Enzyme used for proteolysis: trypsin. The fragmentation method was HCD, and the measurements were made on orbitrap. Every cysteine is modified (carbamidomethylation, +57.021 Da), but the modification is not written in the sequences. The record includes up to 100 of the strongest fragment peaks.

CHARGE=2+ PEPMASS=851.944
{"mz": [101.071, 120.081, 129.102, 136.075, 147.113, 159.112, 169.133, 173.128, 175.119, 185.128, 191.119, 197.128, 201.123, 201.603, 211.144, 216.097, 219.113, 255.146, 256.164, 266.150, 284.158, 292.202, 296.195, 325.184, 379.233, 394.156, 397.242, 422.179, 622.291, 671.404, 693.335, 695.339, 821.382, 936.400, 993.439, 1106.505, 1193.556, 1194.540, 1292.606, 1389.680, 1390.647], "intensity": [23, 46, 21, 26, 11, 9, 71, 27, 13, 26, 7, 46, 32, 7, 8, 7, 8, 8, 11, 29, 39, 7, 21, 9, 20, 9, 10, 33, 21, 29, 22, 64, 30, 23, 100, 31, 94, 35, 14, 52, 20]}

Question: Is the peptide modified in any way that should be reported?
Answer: Negative.

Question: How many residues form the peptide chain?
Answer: It has 16 residues.

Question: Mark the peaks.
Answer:
175.119 y1 +R
422.179 y3 +SC
622.291 y5 +SI
693.335 y6 +A
821.382 y7 +Q
993.439 y9 +GD
1106.505 y10 +L
1193.556 y11 +S
1292.606 y12 +V
1389.680 y13 +P
695.339 y13^2
201.123 b2 +LS
296.195 b3-H2O
173.128 a2
169.133 int PV-CO
197.128 int PV
211.144 int LP
266.150 int PVS-H2O
284.158 int PVS
397.242 int SLPV
101.071 imm Q

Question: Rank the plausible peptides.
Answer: LSLPVSLGDQASISCR 0.99

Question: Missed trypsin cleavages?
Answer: None.

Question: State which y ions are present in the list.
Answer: y1, y3, y5, y6, y7, y9, y10, y11, y12 and y13.